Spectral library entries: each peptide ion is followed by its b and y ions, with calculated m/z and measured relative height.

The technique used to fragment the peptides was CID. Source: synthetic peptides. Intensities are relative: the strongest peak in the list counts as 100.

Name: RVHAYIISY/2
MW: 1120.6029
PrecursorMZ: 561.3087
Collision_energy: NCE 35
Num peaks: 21
182.081 16 y1
232.640 1 b4++
256.177 1 b2
269.113 38 y2
314.172 8 b5++
370.714 35 b6++
382.197 12 y3
393.236 7 b3
427.256 42 b7++
464.273 6 b4
470.772 100 b8++
483.258 1 y8++
495.281 5 y4
627.336 17 b5
658.345 4 y5
729.382 1 y6
740.420 47 b6
853.504 68 b7
866.441 1 y7
940.536 17 b8
965.509 1 y8

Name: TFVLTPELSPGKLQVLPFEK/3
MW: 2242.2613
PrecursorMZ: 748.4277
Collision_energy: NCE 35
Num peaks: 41
212.116 1 y3++
249.123 7 b2
276.155 1 y2
317.184 1 y5++
348.192 7 b3
423.224 1 y3
461.276 3 b4
487.289 2 y8++
520.277 4 y4
551.337 1 y9++
562.324 8 b5
579.848 1 y10++
628.374 9 y11++
633.361 4 y5
635.856 2 b12++
671.890 7 y12++
692.398 3 b13++
728.432 5 y13++
732.429 4 y6
756.427 1 b14++
788.419 1 b7
805.961 4 b15++
841.480 100 y15++
860.488 2 y7
862.503 2 b16++
892.004 51 y16++
901.503 2 b8
948.546 59 y17++
973.572 2 y8
984.564 1 b18++
998.080 89 y18++
1071.614 1 y19++
1085.588 1 b10
1101.667 1 y9
1142.609 1 b11
1158.688 1 y10
1255.741 1 y11
1270.704 1 b12
1342.773 1 y12
1383.788 1 b13
1455.857 1 y13

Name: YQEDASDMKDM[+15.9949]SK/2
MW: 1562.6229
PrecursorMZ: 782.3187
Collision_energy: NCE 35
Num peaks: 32
234.145 3 y2
292.129 54 b2
378.175 1 y6++
381.180 27 y3
421.172 20 b3
435.688 1 y7++
479.204 6 y8++
496.207 34 y4
514.723 5 y9++
536.199 34 b4
572.236 11 y10++
592.232 1 b10++
607.236 17 b5
624.302 24 y5
636.758 61 y11++
665.750 1 b11++
694.268 10 b6
700.787 17 y12++
709.266 3 b12++
755.343 98 y6
809.295 31 b7
870.370 36 y7
940.335 18 b8
957.402 79 y8
1028.439 98 y9
1068.430 12 b9
1143.466 73 y10
1183.457 50 b10
1272.508 100 y11
1330.493 11 b11
1400.567 1 y12
1417.525 8 b12